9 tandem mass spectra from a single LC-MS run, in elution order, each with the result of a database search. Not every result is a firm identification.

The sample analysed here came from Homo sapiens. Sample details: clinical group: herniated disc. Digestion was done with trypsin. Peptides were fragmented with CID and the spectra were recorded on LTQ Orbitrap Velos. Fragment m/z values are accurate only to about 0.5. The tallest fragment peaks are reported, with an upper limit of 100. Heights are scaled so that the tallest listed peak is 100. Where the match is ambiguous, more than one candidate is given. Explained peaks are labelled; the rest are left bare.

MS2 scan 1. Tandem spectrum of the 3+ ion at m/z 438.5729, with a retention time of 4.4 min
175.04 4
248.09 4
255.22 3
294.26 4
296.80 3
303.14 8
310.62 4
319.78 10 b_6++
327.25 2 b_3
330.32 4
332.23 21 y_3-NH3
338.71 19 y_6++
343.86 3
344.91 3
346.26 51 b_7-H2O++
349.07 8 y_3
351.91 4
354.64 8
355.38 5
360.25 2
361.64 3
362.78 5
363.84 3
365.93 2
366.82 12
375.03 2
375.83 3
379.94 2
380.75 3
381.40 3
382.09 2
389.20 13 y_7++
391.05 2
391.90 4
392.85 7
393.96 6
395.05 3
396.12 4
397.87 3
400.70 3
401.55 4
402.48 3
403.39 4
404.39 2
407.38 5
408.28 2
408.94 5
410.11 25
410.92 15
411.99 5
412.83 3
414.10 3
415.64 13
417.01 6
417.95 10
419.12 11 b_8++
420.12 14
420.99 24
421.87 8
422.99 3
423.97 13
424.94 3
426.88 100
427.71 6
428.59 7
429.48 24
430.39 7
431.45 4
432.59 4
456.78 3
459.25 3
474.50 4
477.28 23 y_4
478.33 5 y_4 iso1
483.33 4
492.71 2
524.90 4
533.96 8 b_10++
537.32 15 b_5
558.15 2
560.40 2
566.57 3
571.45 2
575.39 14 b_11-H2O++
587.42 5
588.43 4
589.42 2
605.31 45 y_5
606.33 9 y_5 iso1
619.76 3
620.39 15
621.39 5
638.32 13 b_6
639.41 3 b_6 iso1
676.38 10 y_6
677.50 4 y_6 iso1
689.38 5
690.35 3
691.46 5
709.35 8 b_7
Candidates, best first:
1) ES[Dehydrated]KPLTAQQTTK, 65%
2) ESKPLT[Dehydrated]AQQTTK, 15%
3) E[Dehydrated]SKPLTAQQTTK, 5%
4) another sequence or form, 15%
Species: Homo sapiens

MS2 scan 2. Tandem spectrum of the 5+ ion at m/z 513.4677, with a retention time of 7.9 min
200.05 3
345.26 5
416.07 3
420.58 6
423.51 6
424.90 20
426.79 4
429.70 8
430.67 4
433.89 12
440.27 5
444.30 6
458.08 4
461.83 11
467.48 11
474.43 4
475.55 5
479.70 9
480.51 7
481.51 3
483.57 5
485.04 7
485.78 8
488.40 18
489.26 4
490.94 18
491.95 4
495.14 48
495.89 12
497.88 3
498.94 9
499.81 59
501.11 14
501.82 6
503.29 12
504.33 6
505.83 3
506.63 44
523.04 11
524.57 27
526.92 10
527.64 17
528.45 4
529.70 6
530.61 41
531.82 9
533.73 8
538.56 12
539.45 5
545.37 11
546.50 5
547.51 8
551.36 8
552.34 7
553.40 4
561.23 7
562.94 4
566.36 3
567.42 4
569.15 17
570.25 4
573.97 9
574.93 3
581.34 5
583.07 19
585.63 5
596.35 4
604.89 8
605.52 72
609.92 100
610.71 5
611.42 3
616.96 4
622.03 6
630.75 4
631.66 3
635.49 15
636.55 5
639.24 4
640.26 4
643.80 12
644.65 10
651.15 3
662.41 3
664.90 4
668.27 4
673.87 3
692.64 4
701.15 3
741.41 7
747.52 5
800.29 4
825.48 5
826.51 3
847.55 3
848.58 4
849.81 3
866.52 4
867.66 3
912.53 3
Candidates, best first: unassigned

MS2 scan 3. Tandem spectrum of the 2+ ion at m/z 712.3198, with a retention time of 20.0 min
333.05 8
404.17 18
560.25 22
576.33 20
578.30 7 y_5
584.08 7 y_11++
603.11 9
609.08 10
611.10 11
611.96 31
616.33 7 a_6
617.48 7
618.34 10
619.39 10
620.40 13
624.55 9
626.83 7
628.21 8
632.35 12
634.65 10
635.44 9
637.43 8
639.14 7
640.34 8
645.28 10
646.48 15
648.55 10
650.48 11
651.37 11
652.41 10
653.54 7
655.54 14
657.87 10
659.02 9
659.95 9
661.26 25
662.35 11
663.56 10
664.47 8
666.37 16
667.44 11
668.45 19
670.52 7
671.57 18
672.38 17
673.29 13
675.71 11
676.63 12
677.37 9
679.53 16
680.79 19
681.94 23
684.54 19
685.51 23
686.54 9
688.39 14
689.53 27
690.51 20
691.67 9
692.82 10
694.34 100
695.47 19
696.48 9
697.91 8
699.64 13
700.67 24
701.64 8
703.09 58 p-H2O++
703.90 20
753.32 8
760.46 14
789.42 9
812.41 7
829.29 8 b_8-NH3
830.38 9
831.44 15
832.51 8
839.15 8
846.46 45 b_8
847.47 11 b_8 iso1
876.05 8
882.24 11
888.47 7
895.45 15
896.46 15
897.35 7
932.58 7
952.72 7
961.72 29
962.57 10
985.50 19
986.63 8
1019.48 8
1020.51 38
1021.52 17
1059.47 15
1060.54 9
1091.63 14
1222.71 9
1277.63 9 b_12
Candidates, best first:
1) KEKGNSTTDNSDQ, 20%
2) [Carbamidomethyl]-QDAQDLYEAGEK, 5%
3) another sequence or form, 75%

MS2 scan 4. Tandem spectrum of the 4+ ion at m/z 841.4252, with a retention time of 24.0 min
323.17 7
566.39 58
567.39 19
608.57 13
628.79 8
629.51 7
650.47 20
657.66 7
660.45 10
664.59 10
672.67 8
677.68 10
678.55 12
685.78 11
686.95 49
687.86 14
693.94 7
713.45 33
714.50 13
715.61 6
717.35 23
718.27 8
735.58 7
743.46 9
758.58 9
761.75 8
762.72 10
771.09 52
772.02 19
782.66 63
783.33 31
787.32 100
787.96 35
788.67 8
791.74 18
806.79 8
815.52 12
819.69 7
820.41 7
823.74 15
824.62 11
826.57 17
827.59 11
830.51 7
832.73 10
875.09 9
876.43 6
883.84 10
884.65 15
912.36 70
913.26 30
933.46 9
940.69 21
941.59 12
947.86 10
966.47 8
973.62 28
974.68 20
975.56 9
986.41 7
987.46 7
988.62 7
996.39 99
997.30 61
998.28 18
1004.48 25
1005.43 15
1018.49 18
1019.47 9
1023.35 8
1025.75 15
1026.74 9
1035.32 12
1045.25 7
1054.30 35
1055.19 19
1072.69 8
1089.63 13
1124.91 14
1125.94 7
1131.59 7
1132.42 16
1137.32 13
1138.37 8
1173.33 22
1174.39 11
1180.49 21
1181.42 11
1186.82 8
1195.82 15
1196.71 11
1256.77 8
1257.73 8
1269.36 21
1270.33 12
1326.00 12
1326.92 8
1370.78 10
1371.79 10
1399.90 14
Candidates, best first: no peptide assigned

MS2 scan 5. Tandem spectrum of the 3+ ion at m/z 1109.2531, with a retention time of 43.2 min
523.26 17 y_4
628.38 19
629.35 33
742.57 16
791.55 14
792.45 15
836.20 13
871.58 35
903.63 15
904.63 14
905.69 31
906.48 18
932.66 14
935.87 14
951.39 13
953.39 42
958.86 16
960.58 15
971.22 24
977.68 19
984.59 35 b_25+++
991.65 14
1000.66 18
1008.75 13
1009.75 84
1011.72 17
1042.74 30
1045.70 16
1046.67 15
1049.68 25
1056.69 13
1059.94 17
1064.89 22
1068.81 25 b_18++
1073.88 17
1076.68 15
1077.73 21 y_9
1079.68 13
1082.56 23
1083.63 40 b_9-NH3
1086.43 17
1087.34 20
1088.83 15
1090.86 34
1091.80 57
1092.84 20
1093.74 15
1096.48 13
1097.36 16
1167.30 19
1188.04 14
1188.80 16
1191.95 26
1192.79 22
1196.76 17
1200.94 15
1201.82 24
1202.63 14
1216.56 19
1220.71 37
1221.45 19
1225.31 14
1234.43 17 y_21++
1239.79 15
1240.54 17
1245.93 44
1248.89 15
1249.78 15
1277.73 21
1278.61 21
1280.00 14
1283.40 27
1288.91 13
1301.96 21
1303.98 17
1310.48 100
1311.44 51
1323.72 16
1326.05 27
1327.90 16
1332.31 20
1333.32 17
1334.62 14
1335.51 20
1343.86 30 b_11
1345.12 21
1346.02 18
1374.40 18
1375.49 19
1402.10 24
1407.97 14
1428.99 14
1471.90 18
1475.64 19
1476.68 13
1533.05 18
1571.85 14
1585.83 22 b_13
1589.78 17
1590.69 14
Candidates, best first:
1) [Carbamidomethyl]-SIVNYKPKIDQLEGDHQLIQEALIFDNK, 20%
2) SIVNYKPKID[Carbamidomethyl]QLEGDHQLIQEALIFDNK, 10%
3) SIVNYKPKIDQLEGDH[Carbamidomethyl]QLIQEALIFDNK, 5%
4) SIVNYKPK[Carbamidomethyl]IDQLEGDHQLIQEALIFDNK, 5%
5) another sequence or form, 60%

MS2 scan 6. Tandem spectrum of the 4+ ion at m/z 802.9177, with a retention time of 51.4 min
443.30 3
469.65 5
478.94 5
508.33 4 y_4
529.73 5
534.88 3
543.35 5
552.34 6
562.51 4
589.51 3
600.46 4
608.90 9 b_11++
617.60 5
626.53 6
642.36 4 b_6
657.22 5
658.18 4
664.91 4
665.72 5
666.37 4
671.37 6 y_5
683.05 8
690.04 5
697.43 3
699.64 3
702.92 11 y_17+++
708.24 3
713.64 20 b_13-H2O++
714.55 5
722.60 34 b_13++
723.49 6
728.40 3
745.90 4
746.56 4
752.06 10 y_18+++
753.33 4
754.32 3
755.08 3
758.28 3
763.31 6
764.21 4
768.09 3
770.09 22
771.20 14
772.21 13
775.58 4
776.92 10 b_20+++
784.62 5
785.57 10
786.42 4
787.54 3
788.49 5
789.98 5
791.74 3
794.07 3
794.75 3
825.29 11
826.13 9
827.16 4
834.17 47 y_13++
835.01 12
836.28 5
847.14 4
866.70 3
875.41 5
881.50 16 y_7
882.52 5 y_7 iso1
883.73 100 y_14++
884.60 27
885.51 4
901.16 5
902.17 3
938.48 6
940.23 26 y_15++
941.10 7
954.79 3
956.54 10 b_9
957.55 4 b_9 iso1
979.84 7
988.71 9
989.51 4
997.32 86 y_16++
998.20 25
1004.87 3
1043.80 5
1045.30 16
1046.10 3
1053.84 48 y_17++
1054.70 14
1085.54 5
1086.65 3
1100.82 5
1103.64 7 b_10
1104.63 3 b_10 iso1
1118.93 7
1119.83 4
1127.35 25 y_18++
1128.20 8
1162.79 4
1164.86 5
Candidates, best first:
1) EVKGDLENAFLNLVQC[Propionamide]IQNKPLYFADR, 90%
Matched intensity: 51%
Species: Homo sapiens

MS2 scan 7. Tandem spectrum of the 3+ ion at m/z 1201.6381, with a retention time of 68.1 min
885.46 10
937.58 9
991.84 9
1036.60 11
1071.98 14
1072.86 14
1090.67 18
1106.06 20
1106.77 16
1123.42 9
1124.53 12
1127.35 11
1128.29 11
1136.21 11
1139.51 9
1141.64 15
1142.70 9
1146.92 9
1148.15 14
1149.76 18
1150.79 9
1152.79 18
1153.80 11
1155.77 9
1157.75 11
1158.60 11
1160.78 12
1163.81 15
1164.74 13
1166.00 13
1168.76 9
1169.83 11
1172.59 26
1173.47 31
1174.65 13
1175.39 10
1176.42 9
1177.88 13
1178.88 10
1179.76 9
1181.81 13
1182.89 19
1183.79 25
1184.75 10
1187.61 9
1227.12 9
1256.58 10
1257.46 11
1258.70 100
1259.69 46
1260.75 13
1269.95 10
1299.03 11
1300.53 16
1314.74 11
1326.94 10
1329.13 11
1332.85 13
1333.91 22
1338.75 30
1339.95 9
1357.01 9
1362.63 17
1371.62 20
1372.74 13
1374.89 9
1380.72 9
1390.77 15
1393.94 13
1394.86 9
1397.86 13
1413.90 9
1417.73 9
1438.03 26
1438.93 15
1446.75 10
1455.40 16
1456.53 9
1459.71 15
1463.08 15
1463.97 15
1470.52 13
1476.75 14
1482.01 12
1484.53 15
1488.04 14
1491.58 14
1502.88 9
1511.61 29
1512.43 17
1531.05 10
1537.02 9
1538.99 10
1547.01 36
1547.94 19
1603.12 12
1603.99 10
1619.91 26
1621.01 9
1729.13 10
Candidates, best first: unassigned

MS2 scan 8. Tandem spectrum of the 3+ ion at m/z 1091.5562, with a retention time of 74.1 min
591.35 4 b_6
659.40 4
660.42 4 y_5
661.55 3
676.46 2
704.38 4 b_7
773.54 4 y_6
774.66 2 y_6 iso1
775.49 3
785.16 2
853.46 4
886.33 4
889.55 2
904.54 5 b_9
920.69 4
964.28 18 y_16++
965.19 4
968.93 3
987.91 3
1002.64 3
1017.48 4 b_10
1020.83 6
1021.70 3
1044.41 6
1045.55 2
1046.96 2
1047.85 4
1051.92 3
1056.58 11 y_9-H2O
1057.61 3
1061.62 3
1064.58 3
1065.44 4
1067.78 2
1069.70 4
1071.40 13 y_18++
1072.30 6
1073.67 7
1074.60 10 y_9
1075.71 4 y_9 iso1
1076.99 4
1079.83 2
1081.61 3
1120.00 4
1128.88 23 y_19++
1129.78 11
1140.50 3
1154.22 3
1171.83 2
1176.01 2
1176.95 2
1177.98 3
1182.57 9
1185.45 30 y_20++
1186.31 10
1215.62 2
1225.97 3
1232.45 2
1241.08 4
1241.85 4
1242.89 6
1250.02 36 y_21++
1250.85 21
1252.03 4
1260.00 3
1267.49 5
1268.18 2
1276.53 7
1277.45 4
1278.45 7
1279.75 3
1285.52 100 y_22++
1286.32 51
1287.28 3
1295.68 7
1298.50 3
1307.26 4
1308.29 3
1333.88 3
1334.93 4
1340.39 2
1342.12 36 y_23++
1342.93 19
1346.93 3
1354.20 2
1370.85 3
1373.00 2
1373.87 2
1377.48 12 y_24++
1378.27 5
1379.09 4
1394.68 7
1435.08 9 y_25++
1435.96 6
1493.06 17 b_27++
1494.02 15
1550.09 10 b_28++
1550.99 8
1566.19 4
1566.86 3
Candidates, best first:
1) AAFDDAIAELDTLSE[Methyl]ESYKDSTLIMQLLR, 40%
2) AAFDDAIAELDTLSEE[Methyl]SYKDSTLIMQLLR, 40%
3) another sequence or form, 20%
Species: Homo sapiens

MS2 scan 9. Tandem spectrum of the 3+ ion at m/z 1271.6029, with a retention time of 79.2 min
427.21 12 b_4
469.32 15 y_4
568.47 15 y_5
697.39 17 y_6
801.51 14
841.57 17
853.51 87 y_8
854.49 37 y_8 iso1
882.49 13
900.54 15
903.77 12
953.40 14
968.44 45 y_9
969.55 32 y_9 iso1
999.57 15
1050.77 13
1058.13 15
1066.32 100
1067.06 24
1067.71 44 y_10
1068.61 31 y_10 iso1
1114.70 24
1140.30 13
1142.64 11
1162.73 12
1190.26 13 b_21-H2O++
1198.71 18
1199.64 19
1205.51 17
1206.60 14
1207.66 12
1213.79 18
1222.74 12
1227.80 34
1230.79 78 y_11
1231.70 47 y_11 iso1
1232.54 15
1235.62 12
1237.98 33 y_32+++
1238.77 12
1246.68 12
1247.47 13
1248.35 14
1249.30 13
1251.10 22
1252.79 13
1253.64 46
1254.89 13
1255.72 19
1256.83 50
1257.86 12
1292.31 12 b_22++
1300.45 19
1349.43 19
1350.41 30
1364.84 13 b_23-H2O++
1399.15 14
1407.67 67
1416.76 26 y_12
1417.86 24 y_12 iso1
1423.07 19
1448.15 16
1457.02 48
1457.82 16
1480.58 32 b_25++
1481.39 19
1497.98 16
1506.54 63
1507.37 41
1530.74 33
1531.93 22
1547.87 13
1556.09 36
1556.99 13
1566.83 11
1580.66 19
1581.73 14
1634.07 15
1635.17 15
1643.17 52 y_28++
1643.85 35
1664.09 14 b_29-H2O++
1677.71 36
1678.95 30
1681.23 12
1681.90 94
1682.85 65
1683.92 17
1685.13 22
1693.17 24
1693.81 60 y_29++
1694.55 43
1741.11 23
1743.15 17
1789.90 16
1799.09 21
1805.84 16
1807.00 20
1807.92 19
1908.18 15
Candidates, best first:
1) TPEVTC[Carbamidomethyl]VVVDVSHEDPEVQ[Deamidated]FKWYVDGVEVHNAK, 65%
2) another sequence or form, 35%